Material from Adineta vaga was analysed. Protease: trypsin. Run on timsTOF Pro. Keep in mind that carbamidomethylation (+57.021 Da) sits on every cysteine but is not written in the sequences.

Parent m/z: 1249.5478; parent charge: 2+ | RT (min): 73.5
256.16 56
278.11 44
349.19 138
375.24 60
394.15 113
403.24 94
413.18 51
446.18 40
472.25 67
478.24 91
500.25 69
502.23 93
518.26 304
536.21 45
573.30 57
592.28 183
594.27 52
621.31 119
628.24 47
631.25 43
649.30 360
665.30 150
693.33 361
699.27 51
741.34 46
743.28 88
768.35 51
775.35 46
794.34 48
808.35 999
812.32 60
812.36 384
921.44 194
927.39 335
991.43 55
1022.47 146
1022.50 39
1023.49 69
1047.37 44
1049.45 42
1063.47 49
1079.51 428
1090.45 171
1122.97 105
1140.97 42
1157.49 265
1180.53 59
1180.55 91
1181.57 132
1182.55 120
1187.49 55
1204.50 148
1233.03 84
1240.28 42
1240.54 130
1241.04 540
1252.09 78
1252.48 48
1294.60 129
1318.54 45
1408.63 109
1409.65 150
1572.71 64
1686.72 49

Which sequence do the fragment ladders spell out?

With a charge of 2+, the precursor at m/z 1249.5478 amounts to 2497.081 Da as a neutral molecule.

y series from the C-terminal end, starting value H2O + H+ (19.018):
y(n) 349.19: +330.17 = a gap, not read here
y(n) 478.24: +129.05 = E
y(n) 592.28: +114.04 = N
y(n) 693.33: +101.05 = T
y(n) 808.35: +115.02 = D
y(n) 921.44: +113.09 = L/I
y(n) 1022.47: +101.03 = T
y(n) 1079.51: +57.04 = G
y(n) 1180.55: +101.04 = T
y(n) 1294.60: +114.05 = N
y(n) 1408.63: +114.03 = N
y(n) 1686.72: +278.09 = a gap that could be D + Y, or F + M, or M + M(+15.99)
Taking the last y ion from MH+ leaves 811.37 = a gap, not read here

We read the b series from the N-terminus, starting from a proton (1.007):
b(n) 256.16: +255.15 = a gap that could be R + V
b(n) 403.24: +147.08 = F
b(n) 518.26: +115.02 = D
b(n) 649.30: +131.04 = M
b(n) 812.36: +163.06 = Y
b(n) 927.39: +115.03 = D
b(n) 1090.45: +163.06 = Y
b(n) 1204.50: +114.05 = N
b(n) 1318.54: +114.04 = N

That gives [255.15 Da]FDMYDYNNTGTLDTNE[330.17 Da]; these steps do not settle the rest. L is written for L/I.

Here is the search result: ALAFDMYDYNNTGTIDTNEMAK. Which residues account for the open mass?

- ALA: calculated 255.158, observed 255.15
- MAK: calculated 330.173, observed 330.17
The whole peptide comes to 2497.078 Da, against 2497.081 measured.

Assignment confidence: firm
Annotated peaks: 808.35 = y7, 1241.04 = precursor-NH3^2+, 1079.51 = y10, 812.36 = b7, 693.33 = y6, 649.30 = b6, 927.39 = b8, 518.26 = b5, 1157.49 = y20^2+, 921.44 = y8, 592.28 = y5, 1090.45 = b9, 1409.65 = y13 13C, 1204.50 = b10, 1022.47 = y9, 349.19 = y3, 1181.57 = y11 13C, 1240.54 = precursor-H2O^2+, 1294.60 = y12, 621.31 = a6, 394.15 = int(FDM), 1408.63 = y13, 403.24 = b4, 478.24 = y4, 1180.55 = y11, 500.25 = b5-H2O, 375.24 = a4, 256.16 = b3, 1187.49 = b10-NH3, 1686.72 = y15, 794.34 = b7-H2O, 1318.54 = b11, 278.11 = int(YN)